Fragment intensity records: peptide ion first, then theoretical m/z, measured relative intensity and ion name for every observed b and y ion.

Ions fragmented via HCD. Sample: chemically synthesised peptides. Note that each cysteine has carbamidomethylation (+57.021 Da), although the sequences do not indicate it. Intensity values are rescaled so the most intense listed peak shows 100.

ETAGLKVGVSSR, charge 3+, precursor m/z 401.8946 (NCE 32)
Masse 175.1190 Int. 21 [y1]; Masse 231.0975 Int. 2 [b2]; Masse 262.1510 Int. 7 [y2]; Masse 349.1830 Int. 46 [y3]; Masse 366.7218 Int. 21 [y7++]; Masse 423.2638 Int. 2 [y8++]
Masse 448.2514 Int. 12 [y4]; Masse 451.7745 Int. 15 [y9++]; Masse 487.2931 Int. 17 [y10++]; Masse 505.2729 Int. 100 [y5]; Masse 537.8170 Int. 3 [y11++]; Masse 604.3413 Int. 77 [y6]
Masse 732.4363 Int. 18 [y7]; Masse 902.5418 Int. 1 [y9]

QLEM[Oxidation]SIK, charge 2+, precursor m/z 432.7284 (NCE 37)
Masse 147.1128 Int. 100 [y1]; Masse 242.1499 Int. 2 [b2]; Masse 260.1969 Int. 41 [y2]; Masse 347.2289 Int. 32 [y3]; Masse 494.2643 Int. 16 [y4]; Masse 623.3069 Int. 23 [y5]
Masse 736.3909 Int. 2 [y6]

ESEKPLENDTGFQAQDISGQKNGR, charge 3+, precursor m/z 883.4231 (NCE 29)
Masse 175.1190 Int. 3 [y1]; Masse 217.0819 Int. 5 [b2]; Masse 232.1404 Int. 8 [y2]; Masse 330.1828 Int. 3 [y6++]; Masse 346.1245 Int. 7 [b3]; Masse 346.1833 Int. 15 [y3]
Masse 373.6988 Int. 11 [y7++]; Masse 430.2408 Int. 14 [y8++]; Masse 474.2195 Int. 5 [b4]; Masse 474.2783 Int. 11 [y4]; Masse 487.7543 Int. 6 [y9++]; Masse 551.7836 Int. 8 [y10++]
Masse 571.2722 Int. 2 [b5]; Masse 572.2618 Int. 2 [b10++]; Masse 587.3022 Int. 13 [y11++]; Masse 600.7726 Int. 3 [b11++]; Masse 602.3369 Int. 3 [y5]; Masse 651.3315 Int. 8 [y12++]
Masse 659.3583 Int. 24 [y6]; Masse 674.3068 Int. 2 [b12++]; Masse 684.3563 Int. 5 [b6]; Masse 724.8657 Int. 5 [y13++]; Masse 738.3361 Int. 3 [b13++]; Masse 746.3904 Int. 57 [y7]
Masse 753.3764 Int. 7 [y14++]; Masse 773.8546 Int. 5 [b14++]; Masse 803.9003 Int. 13 [y15++]; Masse 813.3989 Int. 6 [b7]; Masse 837.8839 Int. 1 [b15++]; Masse 859.4744 Int. 30 [y8]
Masse 861.4137 Int. 6 [y16++]; Masse 895.3974 Int. 3 [b16++]; Masse 918.4352 Int. 10 [y17++]; Masse 927.4418 Int. 3 [b8]; Masse 974.5014 Int. 38 [y9]; Masse 982.9565 Int. 10 [y18++]
Masse 1039.4985 Int. 7 [y19++]; Masse 1042.4688 Int. 7 [b9]; Masse 1088.0249 Int. 100 [y20++]; Masse 1102.5599 Int. 29 [y10]; Masse 1143.5165 Int. 3 [b10]; Masse 1152.0724 Int. 3 [y21++]
Masse 1173.5970 Int. 29 [y11]; Masse 1200.5378 Int. 11 [b11]; Masse 1301.6556 Int. 9 [y12]; Masse 1347.6063 Int. 6 [b12]; Masse 1448.7241 Int. 2 [y13]; Masse 1475.6649 Int. 2 [b13]
Masse 1505.7455 Int. 3 [y14]; Masse 1546.7020 Int. 2 [b14]; Masse 1606.7932 Int. 3 [y15]; Masse 1789.7875 Int. 1 [b16]

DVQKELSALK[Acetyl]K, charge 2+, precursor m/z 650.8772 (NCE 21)
Masse 147.1128 Int. 43 [y1]; Masse 215.1026 Int. 24 [b2]; Masse 317.2183 Int. 47 [y2]; Masse 343.1612 Int. 48 [b3]; Masse 430.3024 Int. 11 [y3]; Masse 471.2562 Int. 10 [b4]
Masse 479.8002 Int. 8 [y8++]; Masse 501.3395 Int. 34 [y4]; Masse 543.8295 Int. 98 [y9++]; Masse 577.8244 Int. 10 [b10++]; Masse 588.3715 Int. 53 [y5]; Masse 593.3637 Int. 90 [y10++]
Masse 600.2988 Int. 35 [b5]; Masse 701.4556 Int. 50 [y6]; Masse 713.3828 Int. 49 [b6]; Masse 800.4149 Int. 12 [b7]; Masse 830.4982 Int. 100 [y7]; Masse 871.4520 Int. 13 [b8]
Masse 958.5931 Int. 77 [y8]; Masse 984.5360 Int. 31 [b9]; Masse 1086.6517 Int. 9 [y9]; Masse 1154.6416 Int. 59 [b10]

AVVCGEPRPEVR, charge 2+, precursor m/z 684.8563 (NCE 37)
Masse 171.1128 Int. 54 [b2]; Masse 175.1190 Int. 57 [y1]; Masse 270.1812 Int. 12 [b3]; Masse 274.1874 Int. 100 [y2]; Masse 377.2219 Int. 74 [y6++]; Masse 470.2540 Int. 8 [y8++]
Masse 500.2827 Int. 27 [y4]; Masse 550.2693 Int. 6 [y9++]; Masse 599.8035 Int. 17 [y10++]; Masse 616.2759 Int. 5 [b6]; Masse 649.3377 Int. 6 [y11++]; Masse 753.4366 Int. 15 [y6]
Masse 869.4298 Int. 11 [b8]; Masse 939.5007 Int. 4 [y8]; Masse 966.4825 Int. 4 [b9]; Masse 1095.5251 Int. 54 [b10]; Masse 1099.5312 Int. 9 [y9]; Masse 1194.5936 Int. 6 [b11]
Masse 1198.5997 Int. 5 [y10]

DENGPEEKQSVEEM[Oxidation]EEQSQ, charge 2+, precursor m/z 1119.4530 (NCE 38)
Masse 147.0764 Int. 99 [y1]; Masse 234.1084 Int. 100 [y2]; Masse 245.0768 Int. 38 [b2]; Masse 359.1198 Int. 10 [b3]; Masse 362.1670 Int. 15 [y3]; Masse 416.1412 Int. 25 [b4]
Masse 642.2366 Int. 9 [b6]; Masse 771.2792 Int. 8 [b7]; Masse 899.3741 Int. 9 [b8]; Masse 1027.4327 Int. 24 [b9]; Masse 1114.4647 Int. 11 [b10]; Masse 1213.5331 Int. 8 [b11]

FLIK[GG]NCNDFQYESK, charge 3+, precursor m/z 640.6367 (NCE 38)
Masse 147.1128 Int. 46 [y1]; Masse 234.1448 Int. 100 [y2]; Masse 261.1598 Int. 74 [b2]; Masse 363.1874 Int. 27 [y3]; Masse 526.2507 Int. 62 [y4]; Masse 654.3093 Int. 31 [y5]
Masse 801.3777 Int. 45 [y6]; Masse 916.4047 Int. 18 [y7]; Masse 1030.4476 Int. 14 [y8]; Masse 1190.4783 Int. 16 [y9]; Masse 1304.5212 Int. 36 [y10]

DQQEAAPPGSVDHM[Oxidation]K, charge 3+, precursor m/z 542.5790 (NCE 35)
Masse 147.1128 Int. 3 [y1]; Masse 244.0928 Int. 26 [b2]; Masse 294.1482 Int. 6 [y2]; Masse 372.1514 Int. 7 [b3]; Masse 431.2071 Int. 12 [y3]; Masse 443.7080 Int. 17 [y8++]
Masse 492.2344 Int. 100 [y9++]; Masse 501.1940 Int. 5 [b4]; Masse 527.7529 Int. 4 [y10++]; Masse 546.2341 Int. 5 [y4]; Masse 572.2311 Int. 5 [b5]; Masse 643.2682 Int. 6 [b6]
Masse 645.3025 Int. 3 [y5]; Masse 732.3345 Int. 3 [y6]; Masse 740.3210 Int. 1 [b7]; Masse 789.3560 Int. 11 [y7]; Masse 886.4088 Int. 37 [y8]; Masse 983.4615 Int. 23 [y9]
Masse 1054.4987 Int. 2 [y10]; Masse 1125.5358 Int. 2 [y11]

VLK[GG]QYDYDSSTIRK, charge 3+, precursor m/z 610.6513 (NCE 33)
Masse 147.1128 Int. 7 [y1]; Masse 213.1598 Int. 19 [b2]; Masse 302.6925 Int. 10 [y5++]; Masse 303.2139 Int. 8 [y2]; Masse 346.2085 Int. 19 [y6++]; Masse 416.2980 Int. 15 [y3]
Masse 455.2976 Int. 25 [b3]; Masse 485.2536 Int. 13 [y8++]; Masse 517.3456 Int. 27 [y4]; Masse 583.3562 Int. 6 [b4]; Masse 604.3777 Int. 48 [y5]; Masse 624.2988 Int. 14 [y10++]
Masse 688.3281 Int. 16 [y11++]; Masse 691.4097 Int. 100 [y6]; Masse 806.4366 Int. 66 [y7]; Masse 809.3970 Int. 52 [y12++]; Masse 861.4465 Int. 16 [b6]; Masse 865.9390 Int. 20 [y13++]
Masse 969.5000 Int. 42 [y8]; Masse 1084.5270 Int. 34 [y9]; Masse 1247.5902 Int. 46 [y10]; Masse 1375.6488 Int. 18 [y11]

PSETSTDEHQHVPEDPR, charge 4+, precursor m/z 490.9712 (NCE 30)
Masse 175.1190 Int. 8 [y1]; Masse 185.0921 Int. 5 [b2]; Masse 272.1717 Int. 100 [y2]; Masse 307.1506 Int. 9 [y5++]; Masse 314.1347 Int. 3 [b3]; Masse 415.1823 Int. 3 [b4]
Masse 417.1742 Int. 4 [b11+++]; Masse 487.2235 Int. 10 [y12+++]; Masse 556.7281 Int. 5 [b10++]; Masse 563.9044 Int. 5 [b15+++]; Masse 603.2620 Int. 2 [b6]; Masse 613.2940 Int. 24 [y5]
Masse 625.2576 Int. 22 [b11++]; Masse 674.7918 Int. 4 [b12++]; Masse 718.2890 Int. 3 [b7]; Masse 773.8477 Int. 2 [y13++]; Masse 1112.4491 Int. 4 [b10]

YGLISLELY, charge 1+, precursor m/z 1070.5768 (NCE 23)
Masse 295.1652 Int. 5 [y2]; Masse 334.1761 Int. 13 [b3]; Masse 424.2078 Int. 4 [y3]; Masse 447.2602 Int. 17 [b4]; Masse 534.2922 Int. 24 [b5]; Masse 537.2919 Int. 5 [y4]
Masse 624.3239 Int. 18 [y5]; Masse 647.3763 Int. 30 [b6]; Masse 737.4080 Int. 7 [y6]; Masse 776.4189 Int. 100 [b7]; Masse 850.4921 Int. 2 [y7]; Masse 889.5029 Int. 75 [b8]